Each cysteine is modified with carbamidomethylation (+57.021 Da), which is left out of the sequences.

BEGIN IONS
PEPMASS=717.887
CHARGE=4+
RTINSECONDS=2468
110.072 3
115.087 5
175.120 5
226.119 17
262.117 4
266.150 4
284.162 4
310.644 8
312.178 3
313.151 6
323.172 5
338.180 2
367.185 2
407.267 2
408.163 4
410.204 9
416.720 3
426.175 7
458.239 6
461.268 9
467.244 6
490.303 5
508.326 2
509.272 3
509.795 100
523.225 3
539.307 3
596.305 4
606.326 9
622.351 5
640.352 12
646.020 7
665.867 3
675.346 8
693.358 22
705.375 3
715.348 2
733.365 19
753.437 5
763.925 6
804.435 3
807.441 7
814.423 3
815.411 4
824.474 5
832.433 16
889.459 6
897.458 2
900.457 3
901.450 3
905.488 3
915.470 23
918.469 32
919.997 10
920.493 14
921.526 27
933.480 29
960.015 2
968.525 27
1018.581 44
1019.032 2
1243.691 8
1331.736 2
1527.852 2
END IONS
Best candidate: HSNSPPLVTPPQSPVSPQPPAITQVHR
Assignment confidence: almost certain
Chemical formula: C127H202N38O38; Calculated mass: 2867.5042 Da; Bond coverage: 19 of 26; Taxon: Homo sapiens
Fragment ions:
y1 175.120
y2 312.178
y4 539.307
y5 640.352
y6 753.437
y7 824.474
y8 921.526
y8^2 461.268
y9 1018.581
y9^2 509.795
y11 1243.691
y11^2 622.351
y12^2 665.867
y14^2 763.925
y15^2 807.441
y17^2 919.997
y18^2 968.525
y18^3 646.020
b4 426.175
b5 523.225
b5^2 262.117
b6^2 310.644
b7 733.365
b7^2 367.185
b8 832.433
b8^2 416.720
b9 933.480
b9^2 467.244
y18-NH3^2 960.015
b4-H2O 408.163
b7-H2O 715.348
b8-H2O 814.423
b8-NH3 815.411
b9-H2O 915.470
b9-H2O^2 458.239
a8 804.435
a9 905.488
int PQ 226.119
int PPA 266.150
int SPV 284.162
int PQS 313.151
int PPQ 323.172
int PPLV 407.267
int PPQS 410.204
int PQSPV 509.272
int PQSPVS 596.305
int PPQSPV 606.326
immonium H 110.072
y17^2 iso1 920.493

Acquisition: Sample species: Homo sapiens. Enzyme used for proteolysis: trypsin. Frag. method: HCD.